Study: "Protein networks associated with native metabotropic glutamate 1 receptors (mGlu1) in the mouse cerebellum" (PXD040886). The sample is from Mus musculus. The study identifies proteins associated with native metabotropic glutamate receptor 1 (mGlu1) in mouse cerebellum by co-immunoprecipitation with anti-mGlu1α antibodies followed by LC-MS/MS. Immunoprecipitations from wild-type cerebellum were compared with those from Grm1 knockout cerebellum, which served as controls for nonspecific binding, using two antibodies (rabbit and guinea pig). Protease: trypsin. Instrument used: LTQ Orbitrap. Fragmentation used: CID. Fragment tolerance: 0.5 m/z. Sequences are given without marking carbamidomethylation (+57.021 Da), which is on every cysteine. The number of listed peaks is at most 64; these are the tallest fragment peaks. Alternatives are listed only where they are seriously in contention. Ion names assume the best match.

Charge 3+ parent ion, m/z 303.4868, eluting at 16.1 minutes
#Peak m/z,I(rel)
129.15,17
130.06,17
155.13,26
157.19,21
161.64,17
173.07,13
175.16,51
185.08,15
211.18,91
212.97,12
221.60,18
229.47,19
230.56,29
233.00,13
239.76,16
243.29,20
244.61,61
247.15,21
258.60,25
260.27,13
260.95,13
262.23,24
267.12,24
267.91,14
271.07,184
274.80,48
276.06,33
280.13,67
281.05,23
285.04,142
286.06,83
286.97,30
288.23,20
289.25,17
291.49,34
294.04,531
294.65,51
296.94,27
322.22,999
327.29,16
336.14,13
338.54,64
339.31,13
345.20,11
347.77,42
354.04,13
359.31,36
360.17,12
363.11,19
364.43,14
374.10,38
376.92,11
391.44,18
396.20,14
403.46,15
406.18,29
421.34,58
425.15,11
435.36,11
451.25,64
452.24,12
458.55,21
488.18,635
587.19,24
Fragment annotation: 175.16 y1 | 322.22 y2 | 421.34 y3 | 211.18 y3(2+) | 488.18 b4 | 244.61 b4(2+) | 294.04 b5(2+) | 157.19 y1-H2O | 285.04 b5-H2O(2+)
Best hit: KDDEVFR [95%]
Calculated mass: 907.4399 Da
Error: -1.5 ppm
Share of listed intensity explained: 63%
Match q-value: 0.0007
Organism: Mus musculus